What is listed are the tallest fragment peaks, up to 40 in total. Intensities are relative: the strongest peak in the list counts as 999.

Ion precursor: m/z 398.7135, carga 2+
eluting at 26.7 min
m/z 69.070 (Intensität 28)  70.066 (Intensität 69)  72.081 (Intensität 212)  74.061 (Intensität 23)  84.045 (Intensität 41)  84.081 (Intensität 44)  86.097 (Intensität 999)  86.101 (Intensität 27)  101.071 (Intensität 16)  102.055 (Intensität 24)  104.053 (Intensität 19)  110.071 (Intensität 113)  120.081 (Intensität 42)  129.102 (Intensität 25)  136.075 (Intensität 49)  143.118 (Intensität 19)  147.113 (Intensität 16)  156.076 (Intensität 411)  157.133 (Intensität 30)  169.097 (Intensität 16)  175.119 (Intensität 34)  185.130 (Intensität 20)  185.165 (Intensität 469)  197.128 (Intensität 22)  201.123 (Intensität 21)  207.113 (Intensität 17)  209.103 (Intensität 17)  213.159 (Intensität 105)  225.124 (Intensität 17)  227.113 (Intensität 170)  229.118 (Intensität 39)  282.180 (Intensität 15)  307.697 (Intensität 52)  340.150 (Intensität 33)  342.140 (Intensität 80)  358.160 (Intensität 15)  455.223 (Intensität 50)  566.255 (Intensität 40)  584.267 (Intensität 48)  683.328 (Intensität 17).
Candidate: IVEIDAH
Assignment confidence: 0.99
Other possibilities: none close
PTMs: none
Calculated monoisotopic mass: 795.4127 Da
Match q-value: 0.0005
Observed mass: 795.412 Da
Peak labels: {"y1 +H": 156.076, "y2 +A": 227.113, "y3 +D": 342.140, "y4 +I": 455.223, "y5 +E": 584.267, "y6 +V": 683.328, "b2 +IV": 213.159, "y2-H2O": 209.103, "y5-H2O": 566.255, "a2": 185.165, "internal VE-CO": 201.123, "internal VE": 229.118, "internal EID-H2O": 340.150, "internal EID": 358.160, "imm. V": 72.081, "imm. E-H2O": 84.045, "imm. L/I": 86.097, "imm. E": 102.055, "imm. H": 110.071}

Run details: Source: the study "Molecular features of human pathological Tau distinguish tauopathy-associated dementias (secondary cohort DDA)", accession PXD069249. Species sampled: Homo sapiens. Recorded for this sample: material: brain tissue, Brodmann area 39; extract: sarkosyl-insoluble fraction; clinical group: progressive supranuclear palsy. Digest: trypsin. For these measurements the instrument was Q Exactive HF and fragmentation was done by HCD.